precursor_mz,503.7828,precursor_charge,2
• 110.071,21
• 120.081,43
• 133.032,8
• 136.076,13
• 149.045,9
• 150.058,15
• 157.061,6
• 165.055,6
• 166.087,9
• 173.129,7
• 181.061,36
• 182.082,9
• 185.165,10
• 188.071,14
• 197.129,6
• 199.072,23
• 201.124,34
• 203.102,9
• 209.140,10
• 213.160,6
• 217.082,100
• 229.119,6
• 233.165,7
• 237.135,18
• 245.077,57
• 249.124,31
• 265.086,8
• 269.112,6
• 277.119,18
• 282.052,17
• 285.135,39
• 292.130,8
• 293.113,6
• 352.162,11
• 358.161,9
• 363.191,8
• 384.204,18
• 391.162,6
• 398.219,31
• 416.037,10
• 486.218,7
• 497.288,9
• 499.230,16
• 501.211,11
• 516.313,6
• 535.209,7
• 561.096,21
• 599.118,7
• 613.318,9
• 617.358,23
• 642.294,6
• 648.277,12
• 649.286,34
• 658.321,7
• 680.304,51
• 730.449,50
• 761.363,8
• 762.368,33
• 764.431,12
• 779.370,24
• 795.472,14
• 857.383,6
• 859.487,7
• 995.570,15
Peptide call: FELTVERL [near certain]
Modifications: none
Formula: C46H75N11O14
Monoisotopic mass: 1005.5495 Da
Precursor error: +1.5 ppm
Cleavages seen: 4 of 7
Protein: Cytosolic purine 5'-nucleotidase (NT5C2, P49902)
Residues: 70-77
Residues whose order the peaks leave open: V5-L8
Labelled peaks: 730.449 y6, 120.081 imm(F), 249.124 a2, 617.358 y5, 277.119 b2, 859.487 y7, 516.313 y4
Apparently also in the isolation window: DEIFHVDM (2+, m/z 503.22): 150.058 y1, 245.077 b2, 265.086 y2, 358.161 b3, 501.211 y4, 648.277 y5, 761.363 y6

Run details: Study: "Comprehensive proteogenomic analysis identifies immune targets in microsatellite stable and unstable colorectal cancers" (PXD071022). Source species: Homo sapiens. Conditions of this sample: material: primary tumor tissue (large intestine); clinical group: colorectal adenocarcinoma; extract: HLA class I peptides (W6/32 immunoprecipitation). There was no protease digestion in this experiment. The measurements were made on Orbitrap Ascend.